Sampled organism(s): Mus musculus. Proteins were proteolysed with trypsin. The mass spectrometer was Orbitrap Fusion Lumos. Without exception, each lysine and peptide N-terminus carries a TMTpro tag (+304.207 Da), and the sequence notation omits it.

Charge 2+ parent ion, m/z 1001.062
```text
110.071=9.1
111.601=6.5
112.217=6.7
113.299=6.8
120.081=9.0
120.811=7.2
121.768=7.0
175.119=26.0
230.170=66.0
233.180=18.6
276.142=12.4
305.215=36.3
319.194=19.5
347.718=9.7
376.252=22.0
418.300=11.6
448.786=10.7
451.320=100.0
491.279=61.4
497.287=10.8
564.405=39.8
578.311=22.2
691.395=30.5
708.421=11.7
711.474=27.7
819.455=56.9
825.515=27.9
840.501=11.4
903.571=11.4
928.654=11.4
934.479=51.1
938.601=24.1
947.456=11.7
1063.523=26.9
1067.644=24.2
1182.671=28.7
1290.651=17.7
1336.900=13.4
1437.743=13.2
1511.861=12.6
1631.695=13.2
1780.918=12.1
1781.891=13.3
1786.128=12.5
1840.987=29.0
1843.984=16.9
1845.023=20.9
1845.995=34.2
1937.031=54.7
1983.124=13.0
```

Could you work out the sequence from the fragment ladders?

Given a precursor m/z of 1001.062 and a charge of 2+, the neutral mass equals 2000.109 Da.

y series (read from the C-terminus; start 19.018, water plus a proton):
y1 451.320: +432.302 = K(+304.21)
y2 564.405: +113.085 = L/I
y3 711.474: +147.069 = F
y4 825.515: +114.041 = N
y5 938.601: +113.086 = L/I
y6 1067.644: +129.043 = E
y7 1182.671: +115.027 = D
Spacing between the final y ion and MH+: 818.45 = a gap that this step does not resolve

b ladder, read from the N-terminal end, beginning with a proton (1.007):
b1 376.252: +375.245 = A with the terminal +304.21
b2 491.279: +115.027 = D
b3 578.311: +87.032 = S
b4 691.395: +113.084 = L/I
b5 819.455: +128.060 = Q
b6 934.479: +115.024 = D
b7 1063.523: +129.044 = E
b9 1290.651: +227.128 = possibly A + R, or L/I + N, or Q + V
MH+ less water exceeds the last b ion by 692.46, corresponding to a gap that this step does not resolve

The peptide comes out as ADSLQDEINFLK, calculated mass 2000.108 Da. Note that the steps do not separate L from I.

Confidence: 0.99
Explained peaks: {"y(1)": 451.320, "y(2)": 564.405, "y(3)": 711.474, "y(4)": 825.515, "y(5)": 938.601, "y(6)": 1067.644, "y(7)": 1182.671, "b(1)": 376.252, "b(2)": 491.279, "b(3)": 578.311, "b(4)": 691.395, "b(5)": 819.455, "b(6)": 934.479, "b(7)": 1063.523, "b(9)": 1290.651, "imm. F": 120.081, "whole tag": 305.215}